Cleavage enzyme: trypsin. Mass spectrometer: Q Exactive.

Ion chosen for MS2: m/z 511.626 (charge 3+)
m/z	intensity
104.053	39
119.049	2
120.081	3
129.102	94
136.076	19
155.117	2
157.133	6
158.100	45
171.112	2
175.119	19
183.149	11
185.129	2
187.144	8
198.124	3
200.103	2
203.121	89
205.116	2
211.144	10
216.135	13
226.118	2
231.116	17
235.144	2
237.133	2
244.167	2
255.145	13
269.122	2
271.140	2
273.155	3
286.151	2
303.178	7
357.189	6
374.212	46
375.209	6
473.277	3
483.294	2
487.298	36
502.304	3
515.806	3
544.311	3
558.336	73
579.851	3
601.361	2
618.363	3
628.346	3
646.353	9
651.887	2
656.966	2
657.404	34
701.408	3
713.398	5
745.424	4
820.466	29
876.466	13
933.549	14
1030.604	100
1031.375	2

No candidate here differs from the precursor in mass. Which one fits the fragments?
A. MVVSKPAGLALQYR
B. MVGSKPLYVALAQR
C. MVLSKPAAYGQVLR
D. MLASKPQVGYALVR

The answer is B. Matches among the b and y ions: 7 for A, 15 for B, 4 for C and 3 for D.

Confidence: very strong
Fragment annotation: M immonium 104.053, Y immonium 136.076, AL-CO internal 157.133, VA internal 171.112, y(1) 175.119, PL-CO internal 183.149, AL internal 185.129, SK-H2O internal 198.124, AQ internal 200.103, a(2) 203.121, PL internal 211.144, SK internal 216.135, b(2) 231.116, GSK-H2O internal 255.145, GSK internal 273.155, y(2)-NH3 286.151, y(2) 303.178, y(3)-NH3 357.189, y(3) 374.212, PLYV internal 473.277, y(4) 487.298, KPLY internal 502.304, y(9)²⁺ 515.806, PLYVA internal 544.311, y(5) 558.336, y(10)²⁺ 579.851, y(6) 657.404, y(13)²⁺ 701.408, b(7) 713.398, y(7) 820.466, b(8) 876.466, y(8) 933.549, y(9) 1030.604